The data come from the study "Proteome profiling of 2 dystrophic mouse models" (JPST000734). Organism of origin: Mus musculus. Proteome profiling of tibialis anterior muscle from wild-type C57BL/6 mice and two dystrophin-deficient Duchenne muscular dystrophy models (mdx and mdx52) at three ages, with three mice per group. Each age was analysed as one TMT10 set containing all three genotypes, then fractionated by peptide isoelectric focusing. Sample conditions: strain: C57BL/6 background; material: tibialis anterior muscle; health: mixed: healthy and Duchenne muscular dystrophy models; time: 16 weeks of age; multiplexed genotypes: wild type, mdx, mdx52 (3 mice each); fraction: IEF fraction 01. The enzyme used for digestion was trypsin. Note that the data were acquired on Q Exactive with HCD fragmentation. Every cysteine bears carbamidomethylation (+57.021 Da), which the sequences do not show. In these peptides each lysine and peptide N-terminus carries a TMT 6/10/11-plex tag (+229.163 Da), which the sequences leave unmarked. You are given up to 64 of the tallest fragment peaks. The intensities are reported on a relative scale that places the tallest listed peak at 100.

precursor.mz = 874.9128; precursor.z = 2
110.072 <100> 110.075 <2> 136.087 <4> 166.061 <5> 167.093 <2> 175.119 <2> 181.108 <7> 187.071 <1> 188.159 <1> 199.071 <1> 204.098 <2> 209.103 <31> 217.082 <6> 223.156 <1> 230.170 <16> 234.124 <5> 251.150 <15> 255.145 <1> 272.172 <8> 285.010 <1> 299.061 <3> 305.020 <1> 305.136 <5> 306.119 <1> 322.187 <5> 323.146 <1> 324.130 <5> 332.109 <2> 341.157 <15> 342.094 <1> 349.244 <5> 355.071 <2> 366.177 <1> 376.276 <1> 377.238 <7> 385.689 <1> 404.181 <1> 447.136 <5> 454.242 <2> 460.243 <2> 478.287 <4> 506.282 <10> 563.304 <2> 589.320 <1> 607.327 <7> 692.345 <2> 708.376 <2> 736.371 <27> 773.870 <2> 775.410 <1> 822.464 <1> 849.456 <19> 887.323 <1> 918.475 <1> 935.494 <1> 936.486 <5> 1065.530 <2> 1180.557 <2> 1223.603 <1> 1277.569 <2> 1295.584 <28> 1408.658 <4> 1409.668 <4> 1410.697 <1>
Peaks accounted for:
204.098  y2 +AN
341.157  y3 +H
454.242  y4 +I
377.238  b1 +F
506.282  b2 +E
607.327  b3 +T
736.371  b4 +E
849.456  b5 +I
936.486  b6 +S
1065.530  b7 +E
1180.557  b8 +D
1295.584  b9 +D
1408.658  b10 +I
187.071  y2-NH3
323.146  y3-H2O
324.130  y3-NH3
589.320  b3-H2O
918.475  b6-H2O
1277.569  b9-H2O
349.244  a1
478.287  a2
708.376  a4
181.108  internal HA-CO
199.071  internal SE-H2O
209.103  internal HA
217.082  internal SE
223.156  internal IH-CO
251.150  internal IH
322.187  internal IHA
332.109  internal SED
366.177  internal DIH
447.136  internal SEDD
110.072  Imm-H
230.170  whole tag
1409.668  b10 iso1
Putative peptide: FETEISEDDIHAN (0.99)
Modified residues: only the fixed ones | Elemental formula: C72[13C]4H114N17[15N]O29 | Theoretical neutral mass: 1747.8104 Da | Bonds covered: 11 of 12 | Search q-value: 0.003 | Taxon: Mus musculus | Observed mass: 1747.811 Da